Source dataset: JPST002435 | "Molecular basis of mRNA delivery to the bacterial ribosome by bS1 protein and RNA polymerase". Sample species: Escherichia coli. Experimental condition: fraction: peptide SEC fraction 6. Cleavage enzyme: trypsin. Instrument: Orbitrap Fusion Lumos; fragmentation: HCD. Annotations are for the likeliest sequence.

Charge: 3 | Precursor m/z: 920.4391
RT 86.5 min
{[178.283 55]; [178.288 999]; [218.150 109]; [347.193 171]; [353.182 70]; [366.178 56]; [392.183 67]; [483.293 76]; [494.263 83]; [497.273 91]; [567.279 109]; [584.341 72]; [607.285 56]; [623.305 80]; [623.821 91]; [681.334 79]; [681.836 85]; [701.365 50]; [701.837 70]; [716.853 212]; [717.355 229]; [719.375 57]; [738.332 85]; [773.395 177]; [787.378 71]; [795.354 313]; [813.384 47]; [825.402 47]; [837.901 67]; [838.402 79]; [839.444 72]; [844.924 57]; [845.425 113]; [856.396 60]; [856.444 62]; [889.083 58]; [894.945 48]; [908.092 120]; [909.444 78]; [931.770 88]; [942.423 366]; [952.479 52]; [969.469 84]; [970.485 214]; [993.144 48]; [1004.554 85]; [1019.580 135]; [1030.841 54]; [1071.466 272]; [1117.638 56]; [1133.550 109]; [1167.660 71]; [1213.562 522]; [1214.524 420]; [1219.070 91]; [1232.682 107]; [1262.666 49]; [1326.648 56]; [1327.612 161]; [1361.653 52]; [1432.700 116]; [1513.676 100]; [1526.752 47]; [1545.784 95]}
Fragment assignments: none made
Ranking: no confident match
Precursor neutral mass: 2758.295 Da